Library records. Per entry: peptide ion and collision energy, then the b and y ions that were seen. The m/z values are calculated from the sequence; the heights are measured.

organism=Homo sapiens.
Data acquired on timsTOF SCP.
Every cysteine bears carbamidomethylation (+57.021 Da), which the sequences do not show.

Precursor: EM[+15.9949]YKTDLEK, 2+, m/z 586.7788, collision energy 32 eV
733.409, 1000 y6
605.314, 994 y5
276.155, 560 y2
568.244, 542 b4
389.239, 524 y3
896.472, 452 y7
504.266, 447 y4
1026.445, 440 b8
440.149, 387 b3
669.291, 375 b5
277.085, 303 b2
784.318, 298 b6
897.402, 113 b7

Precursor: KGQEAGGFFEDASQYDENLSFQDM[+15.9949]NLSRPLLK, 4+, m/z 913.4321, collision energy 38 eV
739.395, 1000 y12(2+)
726.823, 899 b14(2+)
922.442, 844 b9
775.373, 707 b8
470.334, 688 y4
583.759, 670 b11(2+)
662.794, 670 b13(2+)
1051.484, 642 b10
619.278, 605 b12(2+)
1087.629, 468 y9

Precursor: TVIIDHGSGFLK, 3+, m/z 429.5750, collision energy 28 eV
373.203, 1000 y7(2+)
543.801, 689 y10(2+)
860.426, 597 y8
551.319, 372 y5
430.717, 341 y8(2+)
608.340, 331 y6
487.259, 324 y9(2+)
407.265, 248 y3
260.197, 238 y2
745.399, 224 y7
464.287, 203 y4
973.510, 179 y9
593.335, 162 y11(2+)

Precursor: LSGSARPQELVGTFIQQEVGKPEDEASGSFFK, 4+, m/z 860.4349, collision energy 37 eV
598.325, 1000 b12(2+)
877.915, 767 y16(2+)
520.280, 634 b10(2+)
463.738, 629 b9(2+)
648.849, 604 b13(2+)
1072.021, 584 y19(2+)
778.925, 569 b15(2+)
572.315, 520 b6
1151.055, 510 y21(2+)
345.177, 500 b4
998.487, 436 y18(2+)
941.945, 426 y17(2+)
906.984, 401 b17(2+)
494.225, 391 y9(2+)
926.469, 391 b9
699.830, 381 y13(2+)
441.250, 361 y3
1341.632, 307 y12
672.335, 297 y6
1138.621, 287 b11
1039.553, 243 b10
569.814, 99 b11(2+)
722.383, 45 b14(2+)

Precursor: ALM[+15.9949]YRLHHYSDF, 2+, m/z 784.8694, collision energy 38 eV
668.267, 1000 y5
1038.530, 942 b8
805.326, 872 y6
651.328, 860 b5
281.113, 663 y2
901.471, 442 b7
1074.512, 267 y8

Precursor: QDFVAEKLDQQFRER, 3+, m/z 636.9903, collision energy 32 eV
759.905, 1000 y12(2+)
890.952, 821 y14(2+)
244.093, 792 b2
818.404, 690 b7
833.439, 673 y13(2+)
803.405, 607 b13(2+)
490.230, 464 b4
978.475, 458 y7
391.161, 351 b3

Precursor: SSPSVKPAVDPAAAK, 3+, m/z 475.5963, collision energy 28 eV
457.277, 1000 y5
272.124, 454 b3
839.462, 389 y9
572.304, 377 y6
577.332, 375 y12(2+)
484.282, 372 y10(2+)
420.235, 310 y9(2+)
671.372, 273 y7
458.225, 271 b5
218.150, 265 y2
359.156, 265 b4
669.375, 248 y14(2+)
360.224, 242 y4
754.409, 223 b8
289.187, 203 y3
742.409, 180 y8
967.557, 158 y10
625.859, 82 y13(2+)

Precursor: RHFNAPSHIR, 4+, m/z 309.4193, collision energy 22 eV
512.294, 1000 y4
294.167, 805 b2
425.262, 792 y3
609.347, 628 y5
288.203, 548 y2
555.279, 533 b4
626.316, 440 b5
340.696, 430 y6(2+)
278.143, 424 b4(2+)
313.662, 390 b5(2+)
305.177, 272 y5(2+)
441.236, 263 b3
680.384, 214 y6

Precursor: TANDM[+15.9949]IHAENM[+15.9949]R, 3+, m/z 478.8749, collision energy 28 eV
631.766, 1000 y10(2+)
636.277, 567 y5
574.745, 466 y9(2+)
773.336, 409 y6
443.714, 360 y7(2+)
318.642, 346 y5(2+)
557.235, 341 b10(2+)
667.285, 324 y11(2+)
387.172, 267 y6(2+)
517.231, 261 y8(2+)
565.240, 256 y4
400.174, 210 b7(2+)
886.420, 204 y7
402.162, 161 b4
436.197, 139 y3
999.420, 139 b9